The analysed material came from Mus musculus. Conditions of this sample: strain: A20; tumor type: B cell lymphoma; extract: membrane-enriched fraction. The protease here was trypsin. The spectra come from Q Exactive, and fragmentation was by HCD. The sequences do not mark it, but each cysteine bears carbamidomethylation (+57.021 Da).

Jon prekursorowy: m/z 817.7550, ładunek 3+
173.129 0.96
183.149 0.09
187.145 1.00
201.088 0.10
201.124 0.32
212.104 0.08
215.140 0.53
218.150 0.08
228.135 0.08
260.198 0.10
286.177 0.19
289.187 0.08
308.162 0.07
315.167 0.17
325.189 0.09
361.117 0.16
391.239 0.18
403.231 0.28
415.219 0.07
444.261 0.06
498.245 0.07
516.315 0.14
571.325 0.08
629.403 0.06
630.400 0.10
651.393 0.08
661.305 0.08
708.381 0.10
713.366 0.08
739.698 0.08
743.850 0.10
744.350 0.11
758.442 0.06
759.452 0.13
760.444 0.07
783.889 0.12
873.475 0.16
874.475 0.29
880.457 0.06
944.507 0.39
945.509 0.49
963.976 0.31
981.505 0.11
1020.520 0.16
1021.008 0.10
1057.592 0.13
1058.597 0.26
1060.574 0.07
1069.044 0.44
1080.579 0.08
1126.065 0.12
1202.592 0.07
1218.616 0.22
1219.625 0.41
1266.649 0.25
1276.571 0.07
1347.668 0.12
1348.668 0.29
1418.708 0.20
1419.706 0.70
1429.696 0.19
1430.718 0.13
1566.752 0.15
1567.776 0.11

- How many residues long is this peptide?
  Residues: 22.

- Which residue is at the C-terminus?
  Residue: lysine (K).

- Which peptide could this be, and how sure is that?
  SINPLGGFVHYGEVTNDFIMLK
Confidence: secure

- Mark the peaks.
  260.198: y2
391.239: y3
651.393: y5
880.457: y7
981.505: y8
1080.579: y9
1266.649: y11
1429.696: y12
1566.752: y13
783.889: y13++
963.976: y17++
1020.520: y18++
1069.044: y19++
1126.065: y20++
201.124: b2
315.167: b3
173.129: a2
228.135: internal-LGG
325.189: internal-INP
571.325: internal-PLGGFV
Probable co-eluting peptide: TIAECLADELINAAK [z=2] - b2 215.140, y2 218.150, b3 286.177, y3 289.187, y4 403.231, b4 415.219, y5 516.315, y6 629.403, y7 758.442, y8 873.475, y9 944.507, y10 1057.592